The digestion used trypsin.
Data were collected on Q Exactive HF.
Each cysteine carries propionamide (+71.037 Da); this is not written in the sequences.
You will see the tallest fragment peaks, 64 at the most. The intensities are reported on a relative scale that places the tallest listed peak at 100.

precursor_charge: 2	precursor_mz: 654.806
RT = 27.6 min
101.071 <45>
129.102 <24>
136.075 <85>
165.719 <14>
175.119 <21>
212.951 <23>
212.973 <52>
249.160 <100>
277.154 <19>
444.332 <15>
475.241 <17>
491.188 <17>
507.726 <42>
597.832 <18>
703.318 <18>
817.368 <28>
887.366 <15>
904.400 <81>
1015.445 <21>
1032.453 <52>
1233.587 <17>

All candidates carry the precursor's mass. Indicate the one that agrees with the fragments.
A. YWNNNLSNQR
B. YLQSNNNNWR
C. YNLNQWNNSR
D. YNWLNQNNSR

B, YLQSNNNNWR. b and y ions with a match: 1 for A, 7 for B, 1 for C and 1 for D.

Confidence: high, 99%
Fragment matches:
175.12,y1
475.24,y3
703.32,y5
817.37,y6
904.40,y7
1032.45,y8
277.15,b2
887.37,y7-17
1015.45,y8-17
507.73,y8-18^2
249.16,a2
101.07,imm(Q)
136.08,imm(Y)